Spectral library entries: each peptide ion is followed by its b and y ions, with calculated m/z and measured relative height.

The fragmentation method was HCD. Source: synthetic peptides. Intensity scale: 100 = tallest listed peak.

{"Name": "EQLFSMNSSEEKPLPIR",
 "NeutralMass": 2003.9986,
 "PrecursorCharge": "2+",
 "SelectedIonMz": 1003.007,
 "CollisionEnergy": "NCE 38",
 "mz": [258.11, 595.39, 1487.75, 723.49, 1269.68, 385.26, 1068.60, 852.53, 1155.64, 371.19, 175.12, 1400.72, 981.57, 1634.82, 635.34, 817.91, 498.34, 744.38],
 "abundance": [100, 75, 46, 45, 45, 40, 29, 27, 27, 26, 24, 24, 15, 15, 7, 4, 3, 3],
 "ion": ["b2", "y5", "y13", "y6", "y11", "y3", "y9", "y7", "y10", "b3", "y1", "y12", "y8", "y14", "y11^2", "y14^2", "y4", "y13^2"]}

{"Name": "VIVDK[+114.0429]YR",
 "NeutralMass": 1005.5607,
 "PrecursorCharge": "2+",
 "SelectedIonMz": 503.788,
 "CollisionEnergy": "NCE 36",
 "mz": [794.42, 695.35, 580.32, 213.16, 907.50, 175.12, 338.18],
 "abundance": [100, 39, 29, 17, 14, 9, 5],
 "ion": ["y5", "y4", "y3", "b2", "y6", "y1", "y2"]}

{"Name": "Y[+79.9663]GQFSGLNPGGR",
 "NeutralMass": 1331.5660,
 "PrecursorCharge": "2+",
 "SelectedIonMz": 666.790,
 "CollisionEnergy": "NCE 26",
 "mz": [386.21, 757.40, 904.46, 670.36, 500.26, 429.12, 576.19, 301.06, 947.37, 613.34, 833.32, 175.12, 289.16, 516.76, 663.22, 232.14, 720.24, 452.74, 1044.42, 1101.44],
 "abundance": [100, 83, 65, 51, 42, 37, 19, 14, 14, 9, 9, 5, 5, 5, 5, 4, 3, 2, 1, 1],
 "ion": ["y4", "y8", "y9", "y7", "y5", "b3", "b4", "b2", "b8", "y6", "b7", "y1", "y3", "y10^2", "b5", "y2", "b6", "y9^2", "b9", "b10"]}

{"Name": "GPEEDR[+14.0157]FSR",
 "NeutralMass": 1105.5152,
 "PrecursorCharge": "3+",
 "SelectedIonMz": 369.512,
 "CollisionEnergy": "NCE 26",
 "mz": [476.73, 412.21, 347.69, 290.17, 155.08, 525.25, 409.22, 175.12, 262.15],
 "abundance": [100, 24, 12, 10, 7, 7, 3, 2, 1],
 "ion": ["y7^2", "y6^2", "y5^2", "y4^2", "b2", "y8^2", "y3", "y1", "y2"]}

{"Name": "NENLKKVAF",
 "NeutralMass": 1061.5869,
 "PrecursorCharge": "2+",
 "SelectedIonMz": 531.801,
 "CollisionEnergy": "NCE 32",
 "mz": [166.09, 244.09, 237.12, 410.26, 592.38, 819.51, 826.48, 358.14, 474.78, 449.26, 464.29, 727.41, 705.47, 471.22, 413.74, 897.52, 948.55, 336.19, 599.31, 353.24, 364.21],
 "abundance": [100, 87, 83, 48, 46, 46, 46, 43, 37, 34, 34, 27, 23, 20, 14, 14, 6, 4, 4, 3, 2],
 "ion": ["y1", "b2", "y2", "y7^2", "y5", "y7", "b7", "b3", "y8^2", "b8^2", "y4", "b6", "y6", "b4", "b7^2", "b8", "y8", "y3", "b5", "y6^2", "b6^2"]}

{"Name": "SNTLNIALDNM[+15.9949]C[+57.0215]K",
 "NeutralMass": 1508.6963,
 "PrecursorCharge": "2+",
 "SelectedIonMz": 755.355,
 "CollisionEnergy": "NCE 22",
 "mz": [867.37, 683.25, 643.34, 796.33, 1094.50, 303.13, 980.45, 530.26, 416.21, 568.22, 202.08, 654.82, 714.38, 1207.58, 307.14, 827.46, 454.18, 147.11, 604.29, 1308.63, 942.49, 547.75, 711.84, 1203.57, 1363.60],
 "abundance": [100, 44, 42, 42, 41, 37, 23, 21, 19, 18, 15, 14, 13, 9, 8, 8, 6, 4, 4, 4, 3, 2, 1, 1, 1],
 "ion": ["y7", "y5", "b6", "y6", "y9", "b3", "y8", "b5", "b4", "y4", "b2", "y11^2", "b7", "y10", "y2", "b8", "y3", "y1", "y10^2", "y11", "b9", "y9^2", "y12^2", "b11", "b12"]}

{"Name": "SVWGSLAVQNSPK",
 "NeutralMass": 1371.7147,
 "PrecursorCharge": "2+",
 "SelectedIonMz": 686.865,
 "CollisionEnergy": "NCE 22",
 "mz": [593.81, 743.40, 1000.54, 672.37, 573.30, 856.49, 943.52, 1186.62, 187.11, 430.21, 373.19, 244.17, 445.24, 701.36, 331.20, 517.24, 630.32, 800.43, 147.11, 1129.56, 643.35, 1042.53],
 "abundance": [100, 26, 22, 16, 10, 10, 10, 10, 8, 8, 7, 5, 5, 5, 4, 4, 4, 3, 2, 2, 1, 1],
 "ion": ["y11^2", "y7", "y10", "y6", "y5", "y8", "y9", "y11", "b2", "b4", "b3", "y2", "y4", "b7", "y3", "b5", "b6", "b8", "y1", "b11", "y12^2", "b10"]}

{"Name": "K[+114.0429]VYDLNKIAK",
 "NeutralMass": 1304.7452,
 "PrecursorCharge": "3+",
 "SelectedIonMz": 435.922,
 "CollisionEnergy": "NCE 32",
 "mz": [573.37, 482.78, 147.11, 218.15, 801.48, 686.46, 331.23, 459.33, 964.55, 343.73, 532.31, 620.30, 401.25, 342.21, 287.19, 733.39, 1063.61, 505.28, 230.17, 367.20],
 "abundance": [100, 71, 47, 38, 37, 34, 31, 31, 31, 30, 24, 13, 12, 11, 8, 7, 7, 5, 4, 2],
 "ion": ["y5", "y8^2", "y1", "y2", "y7", "y6", "y3", "y4", "y8", "y6^2", "y9^2", "b4", "y7^2", "b2", "y5^2", "b5", "y9", "b3", "y4^2", "b5^2"]}

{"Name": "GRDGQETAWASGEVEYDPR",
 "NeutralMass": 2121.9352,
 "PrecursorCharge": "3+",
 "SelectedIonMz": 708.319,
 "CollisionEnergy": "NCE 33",
 "mz": [272.17, 815.36, 1051.47, 778.37, 964.44, 175.12, 679.30, 1001.44, 1072.48, 1122.51, 536.74, 643.28, 744.33, 408.19, 550.26, 907.42, 1345.58, 501.23, 386.18, 514.24, 1159.51, 1216.53, 372.67],
 "abundance": [100, 29, 15, 10, 10, 9, 9, 7, 6, 6, 5, 5, 5, 4, 4, 4, 4, 3, 2, 2, 2, 2, 1],
 "ion": ["y2", "b8", "y9", "y6", "y8", "y1", "y5", "b9", "b10", "y10", "b10^2", "b6", "b7", "b8^2", "y4", "y7", "b13", "b9^2", "b4", "b5", "b11", "b12", "b7^2"]}

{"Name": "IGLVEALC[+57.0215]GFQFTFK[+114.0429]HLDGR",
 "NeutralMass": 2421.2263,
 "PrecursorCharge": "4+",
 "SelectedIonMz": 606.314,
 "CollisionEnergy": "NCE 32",
 "mz": [863.91, 783.89, 232.14, 617.82, 955.97, 597.31, 920.45, 583.34, 681.85, 1020.49, 284.20, 755.38, 171.11, 1087.56, 544.29, 839.45, 460.25, 576.28, 986.52, 347.17, 493.76, 1234.63, 420.23, 613.97, 383.27, 696.43, 913.48, 512.31, 1070.03, 1362.69],
 "abundance": [100, 91, 51, 49, 41, 39, 35, 33, 31, 31, 29, 27, 25, 21, 19, 19, 18, 18, 18, 17, 17, 13, 8, 8, 6, 6, 6, 5, 5, 5],
 "ion": ["y13^2", "y12^2", "y2", "y9^2", "y15^2", "y5", "y14^2", "b6", "y10^2", "y16^2", "b3", "y11^2", "b2", "y8", "y8^2", "y6", "y4", "y13^3", "y7", "y3", "y7^2", "y9", "y6^2", "y14^3", "b4", "b7", "b9", "b5", "y17^2", "y10"]}